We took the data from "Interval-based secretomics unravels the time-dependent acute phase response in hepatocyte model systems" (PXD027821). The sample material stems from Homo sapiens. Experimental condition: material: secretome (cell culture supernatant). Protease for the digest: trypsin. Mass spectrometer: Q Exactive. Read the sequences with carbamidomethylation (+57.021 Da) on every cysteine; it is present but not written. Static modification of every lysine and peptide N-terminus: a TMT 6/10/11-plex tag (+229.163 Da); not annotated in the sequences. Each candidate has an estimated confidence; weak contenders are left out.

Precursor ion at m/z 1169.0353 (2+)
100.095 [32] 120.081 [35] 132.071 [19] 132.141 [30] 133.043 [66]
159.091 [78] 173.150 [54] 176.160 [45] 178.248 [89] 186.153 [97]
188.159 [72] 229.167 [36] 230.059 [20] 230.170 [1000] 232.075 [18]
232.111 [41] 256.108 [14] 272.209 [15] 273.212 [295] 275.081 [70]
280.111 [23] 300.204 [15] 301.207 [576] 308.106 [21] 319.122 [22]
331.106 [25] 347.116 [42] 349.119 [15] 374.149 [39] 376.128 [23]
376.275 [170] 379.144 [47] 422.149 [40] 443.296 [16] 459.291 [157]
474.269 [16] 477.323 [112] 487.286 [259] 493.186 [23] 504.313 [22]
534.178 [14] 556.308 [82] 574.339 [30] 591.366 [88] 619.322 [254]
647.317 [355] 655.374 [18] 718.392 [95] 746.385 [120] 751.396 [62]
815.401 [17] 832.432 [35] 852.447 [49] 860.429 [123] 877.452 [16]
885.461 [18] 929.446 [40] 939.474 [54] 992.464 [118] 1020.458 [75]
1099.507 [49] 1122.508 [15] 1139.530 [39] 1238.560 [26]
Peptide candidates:
1) AWCVNCFACSTCNTK, 0.99
Precursor mass error: -0.7 ppm | Share of listed intensity explained: 84% | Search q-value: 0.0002 | From protein: LIM and senescent cell antigen-like-containing domain protein 1 (LIMS1, P48059) | Observed mass: 2336.056 Da
Assigned peaks:
whole tag	230.170
b1	301.207
b3	647.317
a1	273.212
b2	487.286
a3	619.322
y1	376.275
a2	459.291
b5	860.429
b4	746.385
a6	992.464
y2	477.323
a4	718.392
y3	591.366
immonium W	159.091
b6	1020.458
internal-NC	275.081
immonium C(cam)	133.043
y4	751.396
y6	939.474
y7	1099.507
y5	852.447
internal-CFA	379.144
internal-WC	347.116
internal-NCF	422.149
internal-CVN	374.149
immonium F	120.081
a5	832.432
y3-NH3	574.339
b8	1238.560
internal-CST-H2O	331.106
internal-TCN	376.128
internal-NCFA	493.186
internal-CF-CO	280.111
internal-WC-CO	319.122
internal-CF	308.106
internal-AC	232.075
internal-CST	349.119
internal-CVNC	534.178